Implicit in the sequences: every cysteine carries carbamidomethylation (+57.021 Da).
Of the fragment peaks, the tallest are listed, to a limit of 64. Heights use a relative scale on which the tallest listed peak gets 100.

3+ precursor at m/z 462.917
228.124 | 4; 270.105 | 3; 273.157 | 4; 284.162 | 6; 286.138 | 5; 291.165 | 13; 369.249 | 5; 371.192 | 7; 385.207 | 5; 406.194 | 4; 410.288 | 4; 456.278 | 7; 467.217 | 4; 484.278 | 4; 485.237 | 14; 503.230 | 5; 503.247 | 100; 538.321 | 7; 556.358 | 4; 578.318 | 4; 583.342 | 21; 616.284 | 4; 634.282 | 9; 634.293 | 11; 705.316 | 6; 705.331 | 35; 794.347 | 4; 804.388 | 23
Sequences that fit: {"DVVGLVVAMPDGSK": "99%"}
Mods: none; Elemental formula: C60H103N15O20S; Monoisotopic mass: 1385.7225 Da; Share of listed intensity explained: 79%; Cleavages seen: 8 of 13; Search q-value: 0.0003; Protein match: Tail fiber protein (A0A6M4B9N9); Observed mass: 1385.729 Da
Fragment ions: y3 291.165 | y4 406.194 | y5 503.247 | y6 634.282 | y7 705.331 | y8 804.388 | b4 371.192 | b5 484.278 | b6 583.342 | y3-H2O 273.157 | y5-H2O 485.237 | y6-H2O 616.284 | y12-NH3 2+ 578.318 | a5 456.278 | internal VVGL 369.249

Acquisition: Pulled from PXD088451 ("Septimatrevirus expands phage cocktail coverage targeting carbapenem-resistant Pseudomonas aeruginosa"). Proteolytic enzyme: trypsin. Instrument for these spectra: timsTOF HT.